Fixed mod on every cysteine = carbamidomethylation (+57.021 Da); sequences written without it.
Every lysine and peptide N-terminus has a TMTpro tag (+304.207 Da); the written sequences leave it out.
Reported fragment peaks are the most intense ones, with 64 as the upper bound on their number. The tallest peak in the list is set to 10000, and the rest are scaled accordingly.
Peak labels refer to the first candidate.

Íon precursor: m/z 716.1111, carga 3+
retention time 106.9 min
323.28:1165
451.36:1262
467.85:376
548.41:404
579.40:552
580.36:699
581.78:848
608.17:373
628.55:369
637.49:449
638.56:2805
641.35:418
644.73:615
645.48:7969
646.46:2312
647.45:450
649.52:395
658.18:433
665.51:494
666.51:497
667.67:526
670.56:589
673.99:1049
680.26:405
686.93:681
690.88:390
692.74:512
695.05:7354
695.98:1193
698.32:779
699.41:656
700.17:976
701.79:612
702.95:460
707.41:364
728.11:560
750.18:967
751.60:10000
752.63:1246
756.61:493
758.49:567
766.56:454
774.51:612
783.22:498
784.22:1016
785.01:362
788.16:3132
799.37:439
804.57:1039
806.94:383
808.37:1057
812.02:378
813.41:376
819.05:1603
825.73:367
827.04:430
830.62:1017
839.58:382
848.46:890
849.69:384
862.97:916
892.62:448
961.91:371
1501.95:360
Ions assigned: 323.28 -> y3 2+; 451.36 -> y1; 548.41 -> y2; 581.78 -> b9 2+; 638.56 -> b10 2+; 645.48 -> y3; 686.93 -> y10 2+; 695.05 -> b11 2+; 758.49 -> y4; 774.51 -> b5; 839.58 -> b14-H2O 2+; 848.46 -> b14 2+; 1501.95 -> b12
Best hit: DLLGASGLMLLLPPK
Certainty: confident, 99%
Modifications: only the fixed ones; Precursor mass error: +1.0 ppm; Backbone bonds with an ion: 7 of 14; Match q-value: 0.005; From protein: Germinal-center associated nuclear protein (MCM3AP, O60318); Organism: Homo sapiens; Observed mass: 2145.311 Da; Order not shown by the fragments: D1-A5, S6-M9

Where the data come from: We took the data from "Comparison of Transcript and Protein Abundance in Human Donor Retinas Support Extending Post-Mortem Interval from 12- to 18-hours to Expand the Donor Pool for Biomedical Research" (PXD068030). The sample derives from Homo sapiens. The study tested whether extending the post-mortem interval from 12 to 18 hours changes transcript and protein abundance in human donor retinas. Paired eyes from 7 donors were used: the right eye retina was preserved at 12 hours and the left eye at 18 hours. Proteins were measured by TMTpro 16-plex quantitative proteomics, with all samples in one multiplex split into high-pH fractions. Sample details: material: retina (macular punch inferior to fovea); mixed in multiplex: post-mortem interval 12 h and 18 h, 7 donors; fraction: high pH fraction 40% acetonitrile. Protease for the digest: trypsin. Acquired on Orbitrap Eclipse with CID. The fragment scans are low resolution (about ±0.5 m/z).